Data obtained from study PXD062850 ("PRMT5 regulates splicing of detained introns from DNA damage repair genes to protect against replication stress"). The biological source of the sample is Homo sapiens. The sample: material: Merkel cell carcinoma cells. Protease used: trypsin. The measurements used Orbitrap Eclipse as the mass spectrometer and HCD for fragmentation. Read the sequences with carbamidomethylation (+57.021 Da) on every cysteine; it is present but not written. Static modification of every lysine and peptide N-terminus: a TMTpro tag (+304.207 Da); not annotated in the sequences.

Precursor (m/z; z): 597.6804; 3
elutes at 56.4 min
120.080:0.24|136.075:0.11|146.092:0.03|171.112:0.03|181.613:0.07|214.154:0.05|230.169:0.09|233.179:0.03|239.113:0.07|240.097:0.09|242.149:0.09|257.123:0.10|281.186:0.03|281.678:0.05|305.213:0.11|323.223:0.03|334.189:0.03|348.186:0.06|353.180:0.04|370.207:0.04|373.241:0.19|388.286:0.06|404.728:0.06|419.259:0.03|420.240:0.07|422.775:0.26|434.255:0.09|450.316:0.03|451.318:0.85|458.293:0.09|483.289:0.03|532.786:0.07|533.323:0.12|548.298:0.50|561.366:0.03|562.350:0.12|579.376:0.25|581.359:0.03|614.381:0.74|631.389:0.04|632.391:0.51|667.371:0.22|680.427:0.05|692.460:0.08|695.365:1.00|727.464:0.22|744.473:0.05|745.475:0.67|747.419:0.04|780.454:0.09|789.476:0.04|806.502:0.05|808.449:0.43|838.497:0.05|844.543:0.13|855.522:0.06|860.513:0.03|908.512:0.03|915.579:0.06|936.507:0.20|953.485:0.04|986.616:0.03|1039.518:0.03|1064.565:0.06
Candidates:
* ENFLQQLYK, confident
Modified residues: only the fixed ones
Monoisotopic mass: 1790.0224 Da
Bond coverage: 8 of 8
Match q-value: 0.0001
From protein: AT-rich interactive domain-containing protein 4B (ARID4B, Q4LE39)
Protein positions: 310-318
Taxon: Homo sapiens
Order taken from the database: none
Assigned peaks: imm(F) = 120.080 | imm(Y) = 136.075 | int(LQ-CO) = 214.154 | int(LQ) = 242.149 | int(QQ) = 257.123 | tag ion = 305.213 | int(LQQ) = 370.207 | b1+ = 434.255 | y1+ = 451.318 | int(LQQL) = 483.289 | b2+ = 548.298 | y2+ = 614.381 | a3+ = 667.371 | b3+ = 695.365 | y3+ = 727.464 | a4+ = 780.454 | b4+ = 808.449 | y4-NH3+ = 838.497 | y4+ = 855.522 | a5+ = 908.512 | b5+ = 936.507 | b6+ = 1064.565
Probably mixed in: DLVIVAANLQK (3+, m/z 598.04): b2+ = 533.323 | y2+ = 579.376 | b3+ = 632.391 | y3+ = 692.460 | b4+ = 745.475 | y4+ = 806.502 | b5+ = 844.543 | b6+ = 915.579 | b7+ = 986.616